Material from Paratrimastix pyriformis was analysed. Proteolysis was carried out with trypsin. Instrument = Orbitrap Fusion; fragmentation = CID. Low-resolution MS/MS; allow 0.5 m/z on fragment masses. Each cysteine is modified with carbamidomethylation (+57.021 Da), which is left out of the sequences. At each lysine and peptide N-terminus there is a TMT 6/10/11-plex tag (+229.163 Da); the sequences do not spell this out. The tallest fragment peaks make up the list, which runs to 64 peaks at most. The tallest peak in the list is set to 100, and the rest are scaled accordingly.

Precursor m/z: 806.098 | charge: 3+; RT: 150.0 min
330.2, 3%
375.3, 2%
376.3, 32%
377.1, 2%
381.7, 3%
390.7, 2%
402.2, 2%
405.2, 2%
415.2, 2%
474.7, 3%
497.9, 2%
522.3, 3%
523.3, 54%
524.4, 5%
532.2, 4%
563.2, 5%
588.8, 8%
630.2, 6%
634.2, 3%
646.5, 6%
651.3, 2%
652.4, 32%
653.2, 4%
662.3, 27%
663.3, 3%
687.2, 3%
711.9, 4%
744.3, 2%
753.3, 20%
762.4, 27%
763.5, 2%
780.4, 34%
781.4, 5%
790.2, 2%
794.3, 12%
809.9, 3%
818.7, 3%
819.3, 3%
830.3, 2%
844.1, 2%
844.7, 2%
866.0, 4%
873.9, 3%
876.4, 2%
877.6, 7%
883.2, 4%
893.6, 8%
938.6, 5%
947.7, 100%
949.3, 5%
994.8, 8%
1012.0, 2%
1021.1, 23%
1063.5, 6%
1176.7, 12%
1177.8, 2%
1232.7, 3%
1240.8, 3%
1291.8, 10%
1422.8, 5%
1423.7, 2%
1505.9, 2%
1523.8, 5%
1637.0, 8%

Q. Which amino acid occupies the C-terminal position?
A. It is lysine (K).

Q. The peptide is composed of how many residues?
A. The peptide is 17 residues long.

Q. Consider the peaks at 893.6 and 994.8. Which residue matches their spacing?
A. Here the gap is 101.2, a match for threonine (T) with its residue mass of 101.0.

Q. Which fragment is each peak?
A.
376.3 → y(1) +K
523.3 → y(2) +F
652.4 → y(3) +E
780.4 → y(4) +Q
390.7 → y(4)^2
893.6 → y(5) +L
994.8 → y(6) +T
1240.8 → y(8) +DM
662.3 → b(4)
877.6 → b(6) +SQ
1063.5 → b(8) +AD
1176.7 → b(9) +L
588.8 → b(9)^2
1291.8 → b(10) +D
646.5 → b(10)^2
1422.8 → b(11) +M
711.9 → b(11)^2
1523.8 → b(12) +T
1637.0 → b(13) +L
883.2 → b(14)^2 +Q
947.7 → b(15)^2 +E
1021.1 → b(16)^2 +F
1505.9 → b(12)-H2O
753.3 → b(12)-H2O^2
938.6 → b(15)-H2O^2
1012.0 → b(16)-H2O^2
762.4 → b(12)^2 or y(4)-H2O
377.1 → y(1) isotope
524.4 → y(2) isotope
653.2 → y(3) isotope
663.3 → b(4) isotope
781.4 → y(4) isotope
1177.8 → b(9) isotope
1423.7 → b(11) isotope

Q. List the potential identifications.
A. {"GYLVSQADLDMTLQEFK": 0.99}

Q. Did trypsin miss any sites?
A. None present.

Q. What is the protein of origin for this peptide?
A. DNA-directed RNA polymerases I (PAPYR_2523, A0ABQ8UQG1), residues 24 to 40.

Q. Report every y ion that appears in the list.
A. y1, y2, y3, y4, y5, y6 and y8.